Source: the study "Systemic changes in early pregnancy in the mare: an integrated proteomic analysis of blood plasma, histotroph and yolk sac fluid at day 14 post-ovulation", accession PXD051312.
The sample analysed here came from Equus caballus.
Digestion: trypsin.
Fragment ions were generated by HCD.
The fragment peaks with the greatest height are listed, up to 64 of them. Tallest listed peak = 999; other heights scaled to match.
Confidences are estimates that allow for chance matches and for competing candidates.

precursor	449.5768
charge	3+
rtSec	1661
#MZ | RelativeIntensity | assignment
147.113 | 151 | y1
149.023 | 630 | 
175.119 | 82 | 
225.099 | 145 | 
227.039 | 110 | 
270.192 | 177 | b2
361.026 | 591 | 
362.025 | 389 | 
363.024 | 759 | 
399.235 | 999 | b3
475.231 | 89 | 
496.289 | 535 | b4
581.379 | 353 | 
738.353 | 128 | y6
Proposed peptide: RIEPIPDNHQK
Certainty: 0.99
Other possibilities: -
PTMs: none
Error: -1.2 ppm
Intensity explained: 39%
Source protein: Immunoglobulin gamma 1 heavy chain constant region (IGHC1, Q95M34)
Protein positions: 97-107
Taxon: Equus caballus
Precursor neutral mass: 1345.709 Da